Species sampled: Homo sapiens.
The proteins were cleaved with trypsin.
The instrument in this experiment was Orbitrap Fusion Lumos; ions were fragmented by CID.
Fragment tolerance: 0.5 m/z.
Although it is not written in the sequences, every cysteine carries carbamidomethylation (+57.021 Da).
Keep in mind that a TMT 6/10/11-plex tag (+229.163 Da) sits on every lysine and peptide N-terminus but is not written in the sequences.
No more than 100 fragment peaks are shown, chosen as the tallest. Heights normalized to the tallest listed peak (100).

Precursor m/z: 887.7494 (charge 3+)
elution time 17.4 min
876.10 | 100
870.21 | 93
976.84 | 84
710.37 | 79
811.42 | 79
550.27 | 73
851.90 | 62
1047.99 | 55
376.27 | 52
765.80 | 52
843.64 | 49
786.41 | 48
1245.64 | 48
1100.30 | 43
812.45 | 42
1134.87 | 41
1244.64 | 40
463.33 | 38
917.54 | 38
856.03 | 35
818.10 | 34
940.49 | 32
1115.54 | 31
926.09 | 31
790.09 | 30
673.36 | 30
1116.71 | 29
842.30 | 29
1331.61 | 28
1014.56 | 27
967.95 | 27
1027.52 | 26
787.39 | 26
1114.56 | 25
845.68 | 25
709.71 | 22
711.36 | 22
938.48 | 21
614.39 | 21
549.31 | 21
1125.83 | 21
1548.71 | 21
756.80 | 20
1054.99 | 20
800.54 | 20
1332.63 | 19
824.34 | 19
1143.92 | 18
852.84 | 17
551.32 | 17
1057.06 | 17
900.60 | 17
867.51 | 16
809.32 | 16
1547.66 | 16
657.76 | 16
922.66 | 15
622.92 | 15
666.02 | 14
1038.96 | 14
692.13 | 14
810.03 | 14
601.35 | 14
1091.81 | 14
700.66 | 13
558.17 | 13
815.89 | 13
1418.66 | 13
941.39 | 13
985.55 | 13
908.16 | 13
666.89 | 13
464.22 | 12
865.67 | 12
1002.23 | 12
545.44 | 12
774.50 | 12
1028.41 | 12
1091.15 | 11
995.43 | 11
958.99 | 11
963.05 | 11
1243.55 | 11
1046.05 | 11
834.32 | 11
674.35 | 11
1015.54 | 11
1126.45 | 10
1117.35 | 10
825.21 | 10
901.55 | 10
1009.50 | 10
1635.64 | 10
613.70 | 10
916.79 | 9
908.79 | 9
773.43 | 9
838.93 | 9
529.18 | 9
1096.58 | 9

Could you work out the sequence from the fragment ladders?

The uncharged mass of the precursor at m/z 887.7494 (3+) is 2660.226 Da.

y ions in order from the C-terminus, measured from water plus a proton (19.018):
y1 376.27: +357.25 = K(+229.16)
y2 463.33: +87.06 = S
y3 550.27: +86.94 = S
y4 710.37: +160.10 = C(+57.02)
y5 811.42: +101.05 = T
y6 940.49: +129.07 = E
y7 1027.52: +87.03 = S
y8 1114.56: +87.04 = S
y9 1243.55: +128.99 = E
The gap from the last y ion to the whole peptide (MH+) is 1417.68, which corresponds to a gap, left open

From a start of one proton (1.007), the b ions read from the N-terminal end:
b? 545.44: +544.43 = a mass that would fit E + W, after taking off the terminal +229.16
b? 673.36: +127.92 = Q
b? 786.41: +113.05 = L/I
b? 1014.56: +228.15 = a mass that would fit D + L/I, or E + V, or M + P, or N + N
b? 1115.54: +100.98 = T
b? 1244.64: +129.10 = E
b? 1331.61: +86.97 = S
b? 1418.66: +87.05 = S
b? 1547.66: +129.00 = E

Combined: <544.43>QL<228.15>TESSESSETCSSK. These steps give only the mass of each gap. Any L could be I.

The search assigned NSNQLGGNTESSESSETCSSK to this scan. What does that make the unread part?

- (+229.16)-NSN: calculated 544.281, observed 544.43
- GGN: calculated 228.086, observed 228.15
Peptide mass: 2660.224 Da (calculated).

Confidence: almost certain, 99%
Fragment matches: y1 376.27, y2 463.33, y3 550.27, y4 710.37, y5 811.42, y6 940.49, y7 1027.52, y8 1114.56, y9 1243.55, y10(2+) 666.02, y13(2+) 824.34, y16(2+) 938.48, y17(2+) 995.43, b3 545.44, b4 673.36, b5 786.41, b8 1014.56, b9 1115.54, b10 1244.64, b10(2+) 622.92, b11 1331.61, b12 1418.66, b13 1547.66, b13(2+) 774.50, b14(2+) 818.10, b16(2+) 926.09, b17(2+) 976.84, b19(2+) 1100.30, y7-H2O 1009.50, b19-H2O(2+) 1091.15, b12(2+) or y11(2+) 709.71, y2 13C 464.22, y3 13C 551.32, b4 13C 674.35, y4 13C 711.36, b5 13C 787.39, y5 13C 812.45, y6 13C 941.39, b8 13C 1015.54, y7 13C 1028.41, b11 13C 1332.63